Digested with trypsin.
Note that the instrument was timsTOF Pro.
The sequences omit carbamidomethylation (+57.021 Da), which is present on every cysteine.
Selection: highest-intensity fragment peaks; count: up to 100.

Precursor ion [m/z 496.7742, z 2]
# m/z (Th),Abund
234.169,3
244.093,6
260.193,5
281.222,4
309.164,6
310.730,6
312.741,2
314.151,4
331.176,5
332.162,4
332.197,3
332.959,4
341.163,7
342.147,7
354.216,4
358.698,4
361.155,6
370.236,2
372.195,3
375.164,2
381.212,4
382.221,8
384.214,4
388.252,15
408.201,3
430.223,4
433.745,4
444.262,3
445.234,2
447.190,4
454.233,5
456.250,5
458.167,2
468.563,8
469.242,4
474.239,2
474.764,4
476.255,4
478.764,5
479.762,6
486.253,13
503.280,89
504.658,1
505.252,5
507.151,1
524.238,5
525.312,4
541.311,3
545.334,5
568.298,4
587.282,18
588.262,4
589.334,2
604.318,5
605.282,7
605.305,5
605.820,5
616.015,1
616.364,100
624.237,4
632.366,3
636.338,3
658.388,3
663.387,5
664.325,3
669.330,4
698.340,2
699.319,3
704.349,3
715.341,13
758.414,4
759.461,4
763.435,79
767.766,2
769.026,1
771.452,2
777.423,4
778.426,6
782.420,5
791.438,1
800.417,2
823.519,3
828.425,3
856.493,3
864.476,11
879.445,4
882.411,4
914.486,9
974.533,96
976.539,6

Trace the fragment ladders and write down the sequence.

The precursor at m/z 496.7742 with charge 2+ has a neutral mass of 991.534 Da.

y ladder, starting at 19.018 for water plus a proton, read from the C-terminus:
y2 260.193: +241.175 = perhaps K + L/I (order unknown)
y3 388.252: +128.059 = Q
y4 503.280: +115.028 = D
y5 616.364: +113.084 = L/I
y6 763.435: +147.071 = F
y7 864.476: +101.041 = T
From the last y ion up to MH+: 128.07 = Q

Together the steps give QTFLDQ<241.175>, with each open stretch written as its mass. L = Leu or Ile.

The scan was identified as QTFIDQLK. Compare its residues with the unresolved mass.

241.175 = LK (calculated 241.179)
Calculated mass 991.534 Da; observed 991.534 Da.

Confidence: very high
Peak labels: 244.093 -> internal-DQ | 260.193 -> y2 | 382.221 -> y6²⁺ | 388.252 -> y3 | 486.253 -> y4-NH3 | 503.280 -> y4 | 587.282 -> b5-H2O | 588.262 -> b5-NH3 | 605.282 -> b5 | 616.364 -> y5 | 715.341 -> b6-H2O | 763.435 -> y6 | 828.425 -> b7-H2O | 864.476 -> y7